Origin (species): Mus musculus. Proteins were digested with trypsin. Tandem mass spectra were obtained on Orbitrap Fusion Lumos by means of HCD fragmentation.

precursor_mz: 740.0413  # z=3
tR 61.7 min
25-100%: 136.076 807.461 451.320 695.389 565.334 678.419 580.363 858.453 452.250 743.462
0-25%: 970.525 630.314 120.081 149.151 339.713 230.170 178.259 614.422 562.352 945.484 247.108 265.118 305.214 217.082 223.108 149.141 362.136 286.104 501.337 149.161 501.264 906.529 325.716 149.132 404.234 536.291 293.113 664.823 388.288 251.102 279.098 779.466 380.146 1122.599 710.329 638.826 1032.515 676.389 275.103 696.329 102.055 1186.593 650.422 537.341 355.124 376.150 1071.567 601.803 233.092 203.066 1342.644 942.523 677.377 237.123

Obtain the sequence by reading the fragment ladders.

The precursor appears at m/z 740.0413 with charge 3+; its neutral mass is 2217.102 Da.

y ladder from the C-terminus, baseline water + proton = 19.018:
y1 451.320: +432.302 = K(+304.21)
y2 580.363: +129.043 = E
y3 695.389: +115.026 = D
y4 858.453: +163.064 = Y
y5 945.484: +87.031 = S
y6 1032.515: +87.031 = S
From the end of the y ladder to the whole peptide (MH+): 1185.59 = an unresolved gap

In the b series, reading runs from the N-terminus and begins at a proton (1.007):
b1 452.250: +451.243 = M(+15.99) with the terminal +304.21
b2 565.334: +113.084 = L/I
b3 678.419: +113.085 = L/I
b4 807.461: +129.042 = E
b5 970.525: +163.064 = Y
b6 1071.567: +101.042 = T
b7 1186.593: +115.026 = D

Match: [TMTpro]-M[Oxidation]LLEYTDSSYDEK[TMTpro], calculated mass 2217.101 Da. Note that the steps do not separate L from I.

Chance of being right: 0.99
Assignments: imm. E = 102.055; imm. Y = 136.076; DS internal = 203.066; TD internal = 217.082; SY-28 internal = 223.108; SY-18 internal = 233.092; YT-28 internal = 237.123; YT-18 internal = 247.108; SY internal = 251.102; YT internal = 265.118; EY-18 internal = 275.103; YD internal = 279.098; EY internal = 293.113; cleaved tag = 305.214; YTD-18 internal = 362.136; YTD internal = 380.146; y1 = 451.320; b1 = 452.250; b2-64 = 501.337; a2 = 537.341; y2-18 = 562.352; b2 = 565.334; y2 = 580.363; b3-64 = 614.422; a3 = 650.422; y3-18 = 677.377; b3 = 678.419; y3 = 695.389; b4-64 = 743.462; a4 = 779.466; b4 = 807.461; y4 = 858.453; b5-64 = 906.529; a5 = 942.523; y5 = 945.484; b5 = 970.525; y6 = 1032.515; b6 = 1071.567; b7-64 = 1122.599; b7 = 1186.593; b9-18 = 1342.644